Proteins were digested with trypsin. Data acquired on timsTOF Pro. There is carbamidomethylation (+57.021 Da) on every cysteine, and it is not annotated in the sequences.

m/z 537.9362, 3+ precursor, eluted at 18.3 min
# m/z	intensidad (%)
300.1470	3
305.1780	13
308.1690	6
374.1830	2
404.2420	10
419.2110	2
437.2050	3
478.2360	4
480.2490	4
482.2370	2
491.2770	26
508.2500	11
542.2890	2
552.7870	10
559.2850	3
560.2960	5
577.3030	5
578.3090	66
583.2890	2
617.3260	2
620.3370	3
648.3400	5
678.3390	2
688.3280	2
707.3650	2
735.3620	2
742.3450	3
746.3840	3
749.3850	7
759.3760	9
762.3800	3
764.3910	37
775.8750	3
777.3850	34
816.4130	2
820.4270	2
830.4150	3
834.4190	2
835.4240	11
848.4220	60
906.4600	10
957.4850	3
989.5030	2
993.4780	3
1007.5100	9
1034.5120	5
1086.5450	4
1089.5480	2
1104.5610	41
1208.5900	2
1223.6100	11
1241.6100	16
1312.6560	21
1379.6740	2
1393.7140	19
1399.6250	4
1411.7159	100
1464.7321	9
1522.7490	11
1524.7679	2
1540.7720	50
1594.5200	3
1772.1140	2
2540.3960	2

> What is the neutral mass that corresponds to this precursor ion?
1610.787 Da. Working: subtract the proton mass 1.00728 from the m/z, then multiply by 3.

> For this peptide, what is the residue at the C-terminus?
It is lysine (K).

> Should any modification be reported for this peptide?
No modifications to list.

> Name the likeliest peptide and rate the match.
AEVAHPTAAWSSVTGK [99%]

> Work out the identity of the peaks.
1411.7159 -> y14; 578.3090 -> y6; 848.4220 -> b9; 1540.7720 -> y15; 1104.5610 -> y11; 764.3910 -> y7; 777.3850 -> b8; 491.2770 -> y5; 1312.6560 -> y13; 1393.7140 -> y14-H2O; 1241.6100 -> y12; 305.1780 -> y3; 835.4240 -> y8; 1522.7490 -> y15-H2O; 508.2500 -> b5; 1223.6100 -> y12-H2O; 404.2420 -> y4; 906.4600 -> y9; 552.7870 -> y11++; 1007.5100 -> y10; 759.3760 -> b8-H2O; 749.3850 -> a8; 308.1690 -> internal VAH; 1034.5120 -> b10; 560.2960 -> y6-H2O; 1086.5450 -> y11-H2O; 762.3800 -> y15-NH3++; 746.3840 -> y7-H2O; 830.4150 -> b9-H2O; 820.4270 -> a9; 688.3280 -> b7-H2O; 374.1830 -> y7-NH3++; 989.5030 -> y10-H2O